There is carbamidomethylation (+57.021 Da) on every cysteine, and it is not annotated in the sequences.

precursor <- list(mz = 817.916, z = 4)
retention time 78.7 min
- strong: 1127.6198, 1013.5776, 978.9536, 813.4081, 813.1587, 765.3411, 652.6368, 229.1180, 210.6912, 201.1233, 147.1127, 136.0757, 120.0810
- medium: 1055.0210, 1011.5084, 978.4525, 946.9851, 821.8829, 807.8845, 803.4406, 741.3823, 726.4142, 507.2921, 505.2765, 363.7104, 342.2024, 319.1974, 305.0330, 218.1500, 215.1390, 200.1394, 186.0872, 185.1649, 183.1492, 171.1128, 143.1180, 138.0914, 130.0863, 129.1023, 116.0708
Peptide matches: {"YPSM(+15.99)FEPVHGSAPDIAGQGLANPIGQIWTAK": 0.60}
Interpreted peaks:
immonium F	120.0810
y_1-H2O	129.1023
y_1-NH3	130.0863
immonium Y	136.0757
internal GL-CO	143.1180
y_1	147.1127
internal GL	171.1128
internal GQ	186.0872
y_2-H2O	200.1394
y_2-NH3	201.1233
y_2	218.1500
internal DI	229.1180
y_3	319.1974
y_4	505.2765
y_9(2+)	507.2921
y_7	803.4406
parent-H2O(4+)	813.4081
y_9	1013.5776
y_10	1127.6198

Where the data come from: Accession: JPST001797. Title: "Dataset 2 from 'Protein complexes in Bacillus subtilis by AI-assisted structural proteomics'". The sample is from Bacillus subtilis subsp. subtilis str. 168. The enzyme used for digestion was trypsin. The mass spectrometer used for acquisition was Q Exactive HF.